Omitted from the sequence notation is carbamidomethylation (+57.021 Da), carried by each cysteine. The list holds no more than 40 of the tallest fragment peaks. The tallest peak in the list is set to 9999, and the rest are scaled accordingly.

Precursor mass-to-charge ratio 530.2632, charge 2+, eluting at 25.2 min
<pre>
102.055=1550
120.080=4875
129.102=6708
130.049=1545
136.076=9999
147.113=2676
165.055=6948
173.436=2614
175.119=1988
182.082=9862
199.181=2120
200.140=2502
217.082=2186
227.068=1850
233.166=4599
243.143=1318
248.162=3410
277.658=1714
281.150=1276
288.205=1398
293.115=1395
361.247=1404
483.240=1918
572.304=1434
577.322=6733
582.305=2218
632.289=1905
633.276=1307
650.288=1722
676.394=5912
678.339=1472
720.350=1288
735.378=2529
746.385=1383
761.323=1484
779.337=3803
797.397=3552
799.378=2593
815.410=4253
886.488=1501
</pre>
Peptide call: FIYNVM[Oxidation]EK
Reliability: 90%
Modifications: oxidation on M6; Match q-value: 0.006; Observed mass: 1058.512 Da; Stretches of unproven order: F1-I2, Y3-E7
Peaks accounted for:
102.055	imm. E
120.080	imm. F
129.102	y1-18
136.076	imm. Y
147.113	y1
233.166	a2
572.304	y5-64
799.378	y6

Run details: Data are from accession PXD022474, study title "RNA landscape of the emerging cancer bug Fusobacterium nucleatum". Derived from Fusobacterium nucleatum subsp. nucleatum ATCC 23726. The sample: strain: ATCC 23726. Digestion: trypsin. Recorded with HCD fragmentation (instrument: Orbitrap Fusion).